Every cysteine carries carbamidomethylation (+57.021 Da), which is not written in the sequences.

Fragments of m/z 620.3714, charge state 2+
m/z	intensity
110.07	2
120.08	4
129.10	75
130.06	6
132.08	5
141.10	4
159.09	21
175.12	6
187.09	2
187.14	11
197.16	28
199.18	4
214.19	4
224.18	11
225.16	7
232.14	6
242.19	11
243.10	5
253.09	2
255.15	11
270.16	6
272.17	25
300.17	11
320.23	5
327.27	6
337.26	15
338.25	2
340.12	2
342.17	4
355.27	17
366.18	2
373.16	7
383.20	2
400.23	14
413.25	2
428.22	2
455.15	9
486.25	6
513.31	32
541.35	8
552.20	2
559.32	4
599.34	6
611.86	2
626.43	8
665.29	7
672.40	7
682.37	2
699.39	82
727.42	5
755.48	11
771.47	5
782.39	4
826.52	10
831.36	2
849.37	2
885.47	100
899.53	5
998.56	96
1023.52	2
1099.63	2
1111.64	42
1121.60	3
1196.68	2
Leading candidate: KLLWWLQPR (confidence 99%)
PTMs: none | Theoretical neutral mass: 1238.7288 Da | Intensity explained: 63% | Neutral mass: 1238.728 Da
Fragment assignments: 885.47 -> y6 | 998.56 -> y7 | 699.39 -> y5 | 1111.64 -> y8 | 272.17 -> y2 | 159.09 -> imm(W) | 355.27 -> b3 | 337.26 -> b3-H2O | 400.23 -> y3 | 300.17 -> internal-LW | 255.15 -> y2-NH3 | 242.19 -> b2 | 224.18 -> b2-H2O | 541.35 -> b4 | 225.16 -> b2-NH3 | 373.16 -> internal-WW | 486.25 -> internal-LWW | 175.12 -> y1 | 327.27 -> a3 | 599.34 -> internal-LLWW | 214.19 -> a2 | 383.20 -> y3-NH3 | 611.86 -> precursor-NH3 2+ | 413.25 -> internal-LLW | 338.25 -> b3-NH3 | 682.37 -> y5-NH3

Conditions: Sample organism: Homo sapiens. Fragmentation type: HCD.